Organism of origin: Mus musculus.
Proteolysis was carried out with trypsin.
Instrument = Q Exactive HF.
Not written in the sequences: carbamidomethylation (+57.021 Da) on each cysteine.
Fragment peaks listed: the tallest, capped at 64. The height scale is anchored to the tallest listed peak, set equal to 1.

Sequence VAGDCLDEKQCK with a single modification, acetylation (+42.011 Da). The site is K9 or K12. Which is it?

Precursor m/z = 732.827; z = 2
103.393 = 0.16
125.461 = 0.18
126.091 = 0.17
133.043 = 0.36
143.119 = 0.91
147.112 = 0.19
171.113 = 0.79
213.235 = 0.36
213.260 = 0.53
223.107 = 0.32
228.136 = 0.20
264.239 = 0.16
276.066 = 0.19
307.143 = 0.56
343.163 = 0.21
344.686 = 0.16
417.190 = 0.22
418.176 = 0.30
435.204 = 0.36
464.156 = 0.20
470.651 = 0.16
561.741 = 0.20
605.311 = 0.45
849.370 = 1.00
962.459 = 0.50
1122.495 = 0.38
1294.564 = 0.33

The modification lies on K9, hence VAGDCLDEK[+42.0106]QCK. Modification at K9 explains y1 at 147.112, y2 at 307.143 and y3 at 435.204; modification at K12 does not.

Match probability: 0.99
Peak annotations: 849.370 = y6, 143.119 = a2, 171.113 = b2, 307.143 = y2, 962.459 = y7, 605.311 = y4, 1122.495 = y8, 435.204 = y3, 133.043 = imm C(cam), 1294.564 = y10, 418.176 = y3-17, 417.190 = y3-18, 343.163 = b4, 228.136 = b3, 561.741 = y8^2, 147.112 = y1, 276.066 = int. DC, 126.091 = imm K(ac)-17